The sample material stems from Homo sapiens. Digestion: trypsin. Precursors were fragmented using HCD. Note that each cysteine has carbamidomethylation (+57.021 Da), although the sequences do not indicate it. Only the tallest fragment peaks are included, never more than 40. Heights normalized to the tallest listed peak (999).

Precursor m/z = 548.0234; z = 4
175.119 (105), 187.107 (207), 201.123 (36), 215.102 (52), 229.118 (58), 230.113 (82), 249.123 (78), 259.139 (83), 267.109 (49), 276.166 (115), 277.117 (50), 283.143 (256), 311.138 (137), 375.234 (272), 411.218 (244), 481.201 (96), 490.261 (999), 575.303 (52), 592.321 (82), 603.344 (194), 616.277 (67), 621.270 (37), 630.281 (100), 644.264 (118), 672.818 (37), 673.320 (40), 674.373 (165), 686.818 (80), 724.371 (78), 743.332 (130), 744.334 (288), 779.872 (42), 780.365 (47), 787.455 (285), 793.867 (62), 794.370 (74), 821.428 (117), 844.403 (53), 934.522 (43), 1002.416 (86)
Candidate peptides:
- DVEHYVGSDKEIDVIDVTR	very strong
Molecular formula: C94H149N25O35
Calculated monoisotopic mass: 2188.0648 Da
Error: -0.1 ppm
Share of listed intensity explained: 62%
Bond coverage: 13 of 18
Protein match: Histone lysine demethylase PHF8 (PHF8, Q9UPP1)
Protein positions: 182-200
Species: Homo sapiens
Observed mass: 2188.064 Da
Residues the ladder does not order: D1-V2, E3-H4, G7-D9, K10-E11
Peaks accounted for: 175.119: y1; 276.166: y2; 375.234: y3; 490.261: y4; 603.344: y5; 215.102: b2; 481.201: b4; 644.264: b5; 743.332: b6; 1002.416: b9; 630.281: b11++; 686.818: b12++; 744.334: b13++; 793.867: b14++; 259.139: y2-NH3; 621.270: b11-H2O++; 187.107: a2; 201.123: internal-VT; 229.118: internal-VE; 267.109: internal-EH; 794.370: b14++ 13C